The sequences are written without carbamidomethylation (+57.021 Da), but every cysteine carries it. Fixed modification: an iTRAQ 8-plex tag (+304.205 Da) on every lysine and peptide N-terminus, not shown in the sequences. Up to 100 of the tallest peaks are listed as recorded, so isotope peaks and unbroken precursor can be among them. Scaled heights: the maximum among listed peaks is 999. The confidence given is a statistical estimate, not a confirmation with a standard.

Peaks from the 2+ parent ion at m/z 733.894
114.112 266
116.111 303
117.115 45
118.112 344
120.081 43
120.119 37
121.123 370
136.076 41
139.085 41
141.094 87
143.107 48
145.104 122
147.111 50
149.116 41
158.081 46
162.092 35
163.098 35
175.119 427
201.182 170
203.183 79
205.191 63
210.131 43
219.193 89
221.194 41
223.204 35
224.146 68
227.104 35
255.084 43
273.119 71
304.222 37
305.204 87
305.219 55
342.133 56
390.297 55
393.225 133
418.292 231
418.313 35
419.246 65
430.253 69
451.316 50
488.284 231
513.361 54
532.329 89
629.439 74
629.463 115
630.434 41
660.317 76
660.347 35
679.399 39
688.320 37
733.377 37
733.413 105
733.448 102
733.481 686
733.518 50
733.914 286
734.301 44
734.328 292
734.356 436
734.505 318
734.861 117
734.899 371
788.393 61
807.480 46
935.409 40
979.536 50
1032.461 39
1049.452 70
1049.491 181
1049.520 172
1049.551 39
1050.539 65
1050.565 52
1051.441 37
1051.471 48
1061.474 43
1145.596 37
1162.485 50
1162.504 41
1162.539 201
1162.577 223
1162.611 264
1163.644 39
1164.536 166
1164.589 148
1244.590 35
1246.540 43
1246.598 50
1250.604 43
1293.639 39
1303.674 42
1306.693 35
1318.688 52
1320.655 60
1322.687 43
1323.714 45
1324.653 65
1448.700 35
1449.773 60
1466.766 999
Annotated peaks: reporter ion (114.112), reporter ion (116.111), reporter ion (117.115), reporter ion (118.112), reporter ion (120.119), reporter ion (121.123), y1 (175.119), y2-NH3 (273.119), a1 (390.297), b1 (418.292), y4 (488.284), b2 (532.329), y6 (660.317), b3 (679.399), y7 (788.393), b4 (807.480), y9-NH3 (1032.461), y9 (1049.491)
ID: INFQGDVVDR 0.99
PTMs: only the fixed ones
Theoretical neutral mass: 1465.7832 Da
Organism: Felis catus
Precursor neutral mass: 1465.773 Da
Order taken from the database: G5-D6, V7-D9

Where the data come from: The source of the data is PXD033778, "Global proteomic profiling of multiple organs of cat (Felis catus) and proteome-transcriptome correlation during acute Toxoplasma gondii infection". This sample is of Felis catus origin. Sample conditions: time: 7 days post-infection. Digestion protease: trypsin. Note that the instrument was TripleTOF 5600.